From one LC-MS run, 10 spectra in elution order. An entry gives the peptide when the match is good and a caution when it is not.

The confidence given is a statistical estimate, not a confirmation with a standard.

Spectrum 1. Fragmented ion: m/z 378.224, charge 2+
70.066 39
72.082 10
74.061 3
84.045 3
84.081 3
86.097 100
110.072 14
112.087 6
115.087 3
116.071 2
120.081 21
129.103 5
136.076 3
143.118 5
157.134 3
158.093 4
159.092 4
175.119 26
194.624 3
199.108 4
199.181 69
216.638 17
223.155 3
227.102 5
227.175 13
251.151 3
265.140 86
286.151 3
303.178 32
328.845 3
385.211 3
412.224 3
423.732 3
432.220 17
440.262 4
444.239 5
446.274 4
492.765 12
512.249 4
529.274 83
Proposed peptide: no confident match

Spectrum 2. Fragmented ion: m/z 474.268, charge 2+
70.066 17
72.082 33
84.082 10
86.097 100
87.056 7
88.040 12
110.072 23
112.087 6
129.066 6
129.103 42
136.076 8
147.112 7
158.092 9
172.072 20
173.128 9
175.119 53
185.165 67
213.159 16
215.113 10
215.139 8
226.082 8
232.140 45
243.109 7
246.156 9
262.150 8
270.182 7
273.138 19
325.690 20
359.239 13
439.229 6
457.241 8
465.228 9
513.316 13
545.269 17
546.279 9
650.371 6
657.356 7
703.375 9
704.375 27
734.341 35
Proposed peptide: no peptide assigned

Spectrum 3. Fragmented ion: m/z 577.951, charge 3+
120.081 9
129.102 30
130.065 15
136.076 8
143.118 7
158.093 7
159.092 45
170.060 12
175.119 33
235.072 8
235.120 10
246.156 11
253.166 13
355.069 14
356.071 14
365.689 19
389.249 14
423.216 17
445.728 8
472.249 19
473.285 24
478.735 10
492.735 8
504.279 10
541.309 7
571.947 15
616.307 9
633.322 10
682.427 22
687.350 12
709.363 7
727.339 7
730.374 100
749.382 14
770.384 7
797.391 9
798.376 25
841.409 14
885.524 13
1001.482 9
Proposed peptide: no confident match

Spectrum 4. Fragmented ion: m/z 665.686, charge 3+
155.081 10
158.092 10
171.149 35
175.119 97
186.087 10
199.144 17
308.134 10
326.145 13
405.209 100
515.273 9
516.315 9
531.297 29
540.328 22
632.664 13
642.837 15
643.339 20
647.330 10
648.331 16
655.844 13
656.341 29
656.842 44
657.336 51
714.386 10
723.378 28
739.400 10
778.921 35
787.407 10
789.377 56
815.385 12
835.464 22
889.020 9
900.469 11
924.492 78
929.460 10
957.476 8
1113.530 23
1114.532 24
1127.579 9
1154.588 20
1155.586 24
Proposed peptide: VPGPAGAPAGAVSSHLHDQVK (possible)
Explained peaks:
739.400  y6
723.378  y14 2+
787.407  y16 2+
632.664  y20 3+
714.386  y14-H2O 2+

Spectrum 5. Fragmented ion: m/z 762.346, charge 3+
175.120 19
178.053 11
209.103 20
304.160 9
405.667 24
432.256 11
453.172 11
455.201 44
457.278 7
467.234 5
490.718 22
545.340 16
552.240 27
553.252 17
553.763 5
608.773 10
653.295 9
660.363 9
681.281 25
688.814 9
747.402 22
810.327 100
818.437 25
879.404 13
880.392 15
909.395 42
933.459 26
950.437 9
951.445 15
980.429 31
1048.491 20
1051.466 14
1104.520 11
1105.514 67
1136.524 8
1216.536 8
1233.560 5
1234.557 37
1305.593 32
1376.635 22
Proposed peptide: no reliable match

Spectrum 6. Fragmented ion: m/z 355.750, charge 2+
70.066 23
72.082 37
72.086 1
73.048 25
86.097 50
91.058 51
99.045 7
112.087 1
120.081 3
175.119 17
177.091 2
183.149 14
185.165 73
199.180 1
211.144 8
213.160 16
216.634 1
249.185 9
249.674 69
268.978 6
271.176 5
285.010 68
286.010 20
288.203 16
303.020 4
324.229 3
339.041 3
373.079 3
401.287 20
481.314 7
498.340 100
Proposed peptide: unassigned

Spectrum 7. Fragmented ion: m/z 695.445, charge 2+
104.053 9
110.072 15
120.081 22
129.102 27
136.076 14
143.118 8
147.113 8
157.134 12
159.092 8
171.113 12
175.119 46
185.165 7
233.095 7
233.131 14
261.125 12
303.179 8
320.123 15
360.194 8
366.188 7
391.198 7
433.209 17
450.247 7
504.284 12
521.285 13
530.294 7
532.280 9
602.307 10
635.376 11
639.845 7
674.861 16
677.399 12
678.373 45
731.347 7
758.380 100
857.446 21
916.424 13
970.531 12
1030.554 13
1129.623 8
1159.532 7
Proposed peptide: none found

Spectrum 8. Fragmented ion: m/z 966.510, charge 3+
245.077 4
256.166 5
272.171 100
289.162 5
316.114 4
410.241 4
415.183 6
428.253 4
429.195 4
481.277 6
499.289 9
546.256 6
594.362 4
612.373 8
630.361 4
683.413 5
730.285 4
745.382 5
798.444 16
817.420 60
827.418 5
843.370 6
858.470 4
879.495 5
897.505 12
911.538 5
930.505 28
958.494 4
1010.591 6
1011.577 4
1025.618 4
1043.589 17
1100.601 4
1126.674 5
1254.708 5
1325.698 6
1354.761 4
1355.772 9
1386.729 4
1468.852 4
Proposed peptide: no reliable match

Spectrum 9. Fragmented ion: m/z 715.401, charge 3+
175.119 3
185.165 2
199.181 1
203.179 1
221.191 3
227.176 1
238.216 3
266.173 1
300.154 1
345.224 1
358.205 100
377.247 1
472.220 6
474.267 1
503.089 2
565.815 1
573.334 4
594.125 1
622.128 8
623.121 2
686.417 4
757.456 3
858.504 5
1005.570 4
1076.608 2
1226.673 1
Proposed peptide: unassigned
Seems to contain ions of: ILADLAVNDAAAFTALVEVAR (3+), giving y1 175.119, b2 227.176, y3 345.224, y4 474.267, y5 573.334, y6 686.417, y7 757.456, y8 858.504, y9 1005.570, y10 1076.608

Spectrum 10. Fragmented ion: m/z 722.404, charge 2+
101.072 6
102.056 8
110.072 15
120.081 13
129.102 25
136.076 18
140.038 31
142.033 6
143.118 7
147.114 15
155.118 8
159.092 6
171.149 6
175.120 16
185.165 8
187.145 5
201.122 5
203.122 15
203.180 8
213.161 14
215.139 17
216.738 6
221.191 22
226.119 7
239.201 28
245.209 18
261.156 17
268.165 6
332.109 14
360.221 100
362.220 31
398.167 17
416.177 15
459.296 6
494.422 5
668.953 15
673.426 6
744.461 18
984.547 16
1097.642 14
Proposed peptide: no reliable match

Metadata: Organism of origin: Frankia alni ACN14a. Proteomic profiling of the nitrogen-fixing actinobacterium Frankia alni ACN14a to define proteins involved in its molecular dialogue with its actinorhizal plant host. Recorded for this sample: strain: ACN14a. Protease for the digest: trypsin. Spectra were acquired on Q Exactive.